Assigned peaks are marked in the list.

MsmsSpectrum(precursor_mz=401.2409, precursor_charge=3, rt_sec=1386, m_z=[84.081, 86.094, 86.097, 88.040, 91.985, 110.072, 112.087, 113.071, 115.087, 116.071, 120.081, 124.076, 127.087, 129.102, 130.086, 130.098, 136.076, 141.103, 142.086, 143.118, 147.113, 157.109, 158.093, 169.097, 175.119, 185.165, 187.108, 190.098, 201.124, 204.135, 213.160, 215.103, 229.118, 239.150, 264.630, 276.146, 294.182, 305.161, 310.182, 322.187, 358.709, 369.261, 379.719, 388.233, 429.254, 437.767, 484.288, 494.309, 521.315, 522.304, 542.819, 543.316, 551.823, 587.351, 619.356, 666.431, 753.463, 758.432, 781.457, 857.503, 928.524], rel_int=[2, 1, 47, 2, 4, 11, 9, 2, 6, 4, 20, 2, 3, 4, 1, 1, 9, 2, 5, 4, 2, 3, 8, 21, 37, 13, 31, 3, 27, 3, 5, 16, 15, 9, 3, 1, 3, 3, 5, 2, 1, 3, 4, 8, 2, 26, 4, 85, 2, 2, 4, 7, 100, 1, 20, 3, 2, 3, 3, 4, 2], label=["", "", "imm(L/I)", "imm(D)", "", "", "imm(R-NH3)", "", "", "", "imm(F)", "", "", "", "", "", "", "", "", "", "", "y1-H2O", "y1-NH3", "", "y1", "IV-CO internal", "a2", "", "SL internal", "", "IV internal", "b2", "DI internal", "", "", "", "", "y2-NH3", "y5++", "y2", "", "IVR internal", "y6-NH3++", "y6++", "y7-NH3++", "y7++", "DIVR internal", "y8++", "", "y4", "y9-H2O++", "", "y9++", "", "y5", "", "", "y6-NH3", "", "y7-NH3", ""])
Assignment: VDIVRPSLFR
Estimated probability: 99%
Formula: C55H92N16O14
Theoretical neutral mass: 1200.6979 Da
Backbone bonds with an ion: 8 of 9
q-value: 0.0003
Species: Vibrio anguillarum
Observed mass: 1200.701 Da

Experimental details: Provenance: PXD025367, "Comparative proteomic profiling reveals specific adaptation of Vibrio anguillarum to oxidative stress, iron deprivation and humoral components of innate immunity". Biological source: Vibrio anguillarum. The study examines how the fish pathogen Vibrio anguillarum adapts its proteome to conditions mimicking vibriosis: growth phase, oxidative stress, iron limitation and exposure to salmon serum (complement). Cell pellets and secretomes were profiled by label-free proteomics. The protease here was trypsin. Precursors were fragmented using HCD; instrument: Q Exactive.